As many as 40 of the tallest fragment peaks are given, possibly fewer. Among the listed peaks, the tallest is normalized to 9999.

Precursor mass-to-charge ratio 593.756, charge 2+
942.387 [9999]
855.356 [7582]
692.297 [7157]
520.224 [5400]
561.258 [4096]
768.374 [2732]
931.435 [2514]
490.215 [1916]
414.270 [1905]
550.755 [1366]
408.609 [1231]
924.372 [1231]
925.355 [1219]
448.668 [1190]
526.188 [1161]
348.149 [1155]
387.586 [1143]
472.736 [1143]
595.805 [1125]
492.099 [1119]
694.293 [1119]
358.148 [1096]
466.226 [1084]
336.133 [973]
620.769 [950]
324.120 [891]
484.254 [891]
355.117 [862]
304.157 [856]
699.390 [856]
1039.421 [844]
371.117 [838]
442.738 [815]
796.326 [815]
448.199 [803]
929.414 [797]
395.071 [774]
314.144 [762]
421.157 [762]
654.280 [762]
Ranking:
- FPSYMAEGER: 99%
Monoisotopic mass: 1185.5125 Da | Peptide ends: one end was not made by the enzyme
Annotated peaks: 304.16 -> y2, 314.14 -> b3-H2O, 348.15 -> int PSY, 490.22 -> y4, 520.22 -> y9^2+, 561.26 -> y5, 692.30 -> y6, 855.36 -> y7, 924.37 -> y8-H2O, 925.36 -> y8-NH3, 942.39 -> y8

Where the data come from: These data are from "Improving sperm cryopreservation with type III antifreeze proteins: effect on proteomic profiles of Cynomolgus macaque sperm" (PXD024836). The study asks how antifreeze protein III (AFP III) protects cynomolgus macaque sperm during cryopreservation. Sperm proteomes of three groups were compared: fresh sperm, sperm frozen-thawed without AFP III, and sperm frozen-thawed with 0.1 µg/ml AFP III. Experimental condition: organism: Macaca fascicularis; material: sperm. The peptides result from digestion with trypsin. For these measurements the instrument was timsTOF Pro.